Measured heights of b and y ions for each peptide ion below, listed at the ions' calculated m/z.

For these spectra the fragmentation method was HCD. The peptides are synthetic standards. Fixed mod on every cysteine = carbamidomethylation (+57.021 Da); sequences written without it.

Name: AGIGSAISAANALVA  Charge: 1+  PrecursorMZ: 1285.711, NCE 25
457.241  0.030 "b6"
570.325  0.070 "b7"
657.357  0.040 "b8"
716.394  0.080 "y8"
728.394  0.110 "b9"
799.431  0.170 "b10"
913.474  0.150 "b11"
984.511  0.550 "b12"
1097.595  0.670 "b13"
1196.663  1.000 "b14"

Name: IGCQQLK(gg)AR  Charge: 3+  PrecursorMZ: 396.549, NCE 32
171.113  0.100 "b2"
175.119  0.290 "y1"
246.156  0.620 "y2"
301.193  0.020 "y4²⁺"
331.143  0.150 "b3"
459.202  0.110 "b4"
488.294  1.000 "y3"
509.267  0.080 "y7²⁺"
587.261  0.100 "b5"
601.378  0.570 "y4"
729.437  0.420 "y5"
857.495  0.320 "y6"

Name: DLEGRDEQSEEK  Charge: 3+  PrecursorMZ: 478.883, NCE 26
147.113  0.020 "y1"
229.118  0.110 "b2"
276.155  0.030 "y2"
492.230  0.030 "y4"
539.244  0.290 "y9²⁺"
603.765  1.000 "y10²⁺"
620.289  0.010 "y5"
660.307  0.020 "y11²⁺"

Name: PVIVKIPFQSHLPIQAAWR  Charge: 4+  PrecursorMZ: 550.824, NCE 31
175.119  0.120 "y1"
197.128  0.560 "b2"
216.621  0.020 "y3²⁺"
269.192  0.020 "b5²⁺"
310.213  0.300 "b3"
316.169  0.020 "y5²⁺"
325.734  0.090 "b6²⁺"
361.198  0.130 "y2"
409.281  0.190 "b4"
416.248  0.130 "b11³⁺"
421.238  0.750 "y7²⁺"
432.235  0.240 "y3"
453.943  0.150 "b12³⁺"
477.780  0.080 "y8²⁺"
486.294  0.110 "b13³⁺"
503.272  0.700 "y4"
517.612  0.110 "y13³⁺"
523.989  0.060 "b14³⁺"
537.376  0.100 "b5"
566.675  0.050 "b15³⁺"
589.825  0.040 "y10²⁺"
598.005  0.050 "y15³⁺"
623.869  0.630 "b11²⁺"
631.028  0.030 "y16³⁺"
631.331  1.000 "y5"
650.460  0.140 "b6"
653.854  0.050 "y11²⁺"
668.723  0.190 "y17³⁺"
680.411  0.540 "b12²⁺"
701.746  0.140 "y18³⁺"
727.389  0.130 "y12²⁺"
728.937  0.040 "b13²⁺"
744.415  0.230 "y6"
775.915  0.840 "y13²⁺"
785.479  0.110 "b14²⁺"
832.457  0.160 "y14²⁺"
841.468  0.830 "y7"
896.504  0.180 "y15²⁺"
946.039  0.040 "y16²⁺"
954.552  0.080 "y8"
1091.611  0.040 "y9"
1109.672  0.080 "b10"
1178.643  0.040 "y10"

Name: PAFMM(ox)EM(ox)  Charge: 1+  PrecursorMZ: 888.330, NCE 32
166.053  0.140 "y1"
169.097  0.460 "b2"
295.096  0.210 "y2"
316.166  1.000 "b3"
442.131  0.300 "y3"
447.206  0.250 "b4"
573.172  0.160 "y4"
594.241  0.220 "b5"
723.284  0.170 "b6"

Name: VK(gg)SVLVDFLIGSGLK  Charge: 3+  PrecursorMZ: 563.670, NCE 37
147.113  0.130 "y1"
159.113  0.020 "y3²⁺"
260.197  0.070 "y2"
317.218  0.140 "y3"
321.203  0.010 "b5²⁺"
342.214  0.080 "b2"
404.250  0.180 "y4"
428.250  0.100 "b7²⁺"
429.246  0.110 "b3"
461.272  0.830 "y5"
528.314  0.190 "b4"
574.356  1.000 "y6"
641.398  0.520 "b5"
687.440  0.410 "y7"
740.466  0.120 "b6"
834.508  0.160 "y8"
855.493  0.330 "b7"
949.535  0.230 "y9"
1002.562  0.130 "b8"
1048.604  0.020 "y10"
1115.646  0.030 "b9"

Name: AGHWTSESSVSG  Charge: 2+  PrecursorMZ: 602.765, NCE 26
163.071  1.000 "y2"
262.140  0.090 "y3"
266.125  0.080 "b3"
349.172  0.020 "y4"
385.167  0.070 "b7²⁺"
428.683  0.050 "b8²⁺"
436.204  0.020 "y5"
452.204  0.100 "b4"
472.199  0.190 "b9²⁺"
521.733  0.070 "b10²⁺"
553.252  0.100 "b5"
565.246  0.310 "y6"
640.284  0.060 "b6"
769.326  0.200 "b7"
856.358  0.200 "b8"
943.390  0.560 "b9"
1042.459  0.250 "b10"

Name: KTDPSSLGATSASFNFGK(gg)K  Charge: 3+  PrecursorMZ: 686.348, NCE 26
147.113  0.230 "y1"
345.177  0.250 "b3"
389.251  0.140 "y2"
427.730  0.150 "y6²⁺"
429.222  0.130 "b9²⁺"
446.272  0.480 "y3"
471.246  0.200 "y7²⁺"
479.746  0.190 "b10²⁺"
506.764  0.130 "y8²⁺"
523.262  0.150 "b11²⁺"
550.280  0.270 "y9²⁺"
558.780  0.230 "b12²⁺"
593.341  0.510 "y4"
600.804  0.170 "y10²⁺"
707.383  0.760 "y5"
729.378  0.280 "b7"
786.399  0.390 "b8"
806.386  0.170 "b16²⁺"
854.452  0.690 "y6"
856.934  0.310 "y16²⁺"
857.436  0.650 "b9"
941.484  1.000 "y7"
958.484  0.320 "b10"
1012.521  0.430 "y8"
1045.516  0.220 "b11"
1099.553  0.260 "y9"
1116.553  0.210 "b12"
1203.585  0.150 "b13"